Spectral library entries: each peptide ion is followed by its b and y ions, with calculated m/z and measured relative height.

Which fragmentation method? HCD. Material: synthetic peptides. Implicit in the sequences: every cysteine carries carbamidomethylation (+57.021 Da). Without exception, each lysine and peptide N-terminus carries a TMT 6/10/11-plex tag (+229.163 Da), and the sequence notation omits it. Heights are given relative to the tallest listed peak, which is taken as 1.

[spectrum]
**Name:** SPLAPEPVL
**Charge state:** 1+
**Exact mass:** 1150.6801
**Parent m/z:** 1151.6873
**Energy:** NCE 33
|m/e|rel_int|annotation|
|---:|---:|---:|
|598.376|1.00|b4|
|527.339|0.47|b3|
|317.202|0.34|b1|
|328.223|0.32|y3|
|824.472|0.25|b6|
|554.318|0.15|y5|
|835.492|0.08|y8|
|625.356|0.05|y6|
|1020.593|0.05|b8|
|695.429|0.03|b5|
|231.170|0.02|y2|
|414.255|0.02|b2|
|921.524|0.02|b7|
|457.266|0.01|y4|

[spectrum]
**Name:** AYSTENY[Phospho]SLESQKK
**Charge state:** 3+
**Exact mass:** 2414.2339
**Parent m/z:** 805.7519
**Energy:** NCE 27
|m/e|rel_int|annotation|
|---:|---:|---:|
|474.816|1.00|y4++|
|376.276|0.40|y1|
|301.207|0.37|b1|
|817.931|0.30|y9++|
|464.271|0.28|b2|
|539.337|0.25|y5++|
|1058.024|0.24|y13++|
|976.493|0.22|y12++|
|781.393|0.20|b5|
|367.270|0.16|y2++|
|431.300|0.16|y3++|
|1020.490|0.15|b13++|
|551.303|0.14|b3|
|932.977|0.13|y11++|
|1467.624|0.13|b10|
|639.395|0.11|y7++|
|595.879|0.08|y6++|
|760.910|0.08|y8++|
|652.350|0.07|b4|
|895.436|0.07|b6|
|733.534|0.06|y2|
|1077.667|0.06|y5|
|1138.466|0.04|b7|
|882.453|0.03|y10++|

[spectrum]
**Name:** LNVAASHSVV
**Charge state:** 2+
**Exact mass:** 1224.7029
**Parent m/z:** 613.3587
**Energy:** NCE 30
|m/e|rel_int|annotation|
|---:|---:|---:|
|505.285|1.00|b8++|
|461.769|0.33|b7++|
|554.819|0.26|b9++|
|785.472|0.23|b6|
|698.440|0.11|b5|
|627.403|0.06|b4|
|441.246|0.05|y4|
|528.278|0.03|y5|
|556.366|0.03|b3|
|343.254|0.02|b1|
|922.531|0.02|b7|
|457.297|0.01|b2|

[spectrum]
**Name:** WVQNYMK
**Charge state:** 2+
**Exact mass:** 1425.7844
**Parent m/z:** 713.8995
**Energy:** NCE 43
|m/e|rel_int|annotation|
|---:|---:|---:|
|376.276|1.00|y1|
|416.250|0.79|b1|
|515.318|0.34|b2|
|507.316|0.28|y2|
|643.377|0.25|b3|
|670.380|0.22|y3|
|757.419|0.22|b4|
|784.422|0.20|y4|
|912.481|0.12|y5|
|1011.549|0.11|y6|
|920.483|0.09|b5|
|1051.523|0.06|b6|